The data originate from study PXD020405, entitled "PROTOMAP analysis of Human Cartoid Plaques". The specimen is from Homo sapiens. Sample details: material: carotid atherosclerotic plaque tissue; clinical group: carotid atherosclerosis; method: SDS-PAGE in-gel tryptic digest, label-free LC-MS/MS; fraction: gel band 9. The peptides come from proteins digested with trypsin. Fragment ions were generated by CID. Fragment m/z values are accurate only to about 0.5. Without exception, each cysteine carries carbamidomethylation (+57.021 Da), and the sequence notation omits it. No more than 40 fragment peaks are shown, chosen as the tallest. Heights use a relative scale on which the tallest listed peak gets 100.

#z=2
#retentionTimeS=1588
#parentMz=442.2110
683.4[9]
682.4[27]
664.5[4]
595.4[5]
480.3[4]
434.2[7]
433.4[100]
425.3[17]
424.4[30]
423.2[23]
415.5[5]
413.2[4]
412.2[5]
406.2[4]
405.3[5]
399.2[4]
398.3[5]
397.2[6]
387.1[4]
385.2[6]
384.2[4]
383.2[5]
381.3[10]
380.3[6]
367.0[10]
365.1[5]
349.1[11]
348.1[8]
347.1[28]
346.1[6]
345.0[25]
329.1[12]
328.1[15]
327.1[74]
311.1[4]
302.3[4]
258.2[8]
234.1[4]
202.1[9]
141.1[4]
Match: SNSDVFSK (99%)
PTMs: none
Precursor error: -1.0 ppm
Matched intensity: 33%
Protein match: Protein disulfide-isomerase (P4HB, P07237)
Position in protein: 188-195
Species: Homo sapiens
Observed mass: 882.407 Da
Cleavage: one end was not made by the enzyme
Peak identities:
parent-H2O++	433.4
y6	682.4
y3	381.3
y6 isotope	683.4
b2	202.1
y5	595.4
y2	234.1
y4	480.3
b4-NH3	387.1
y6-H2O	664.5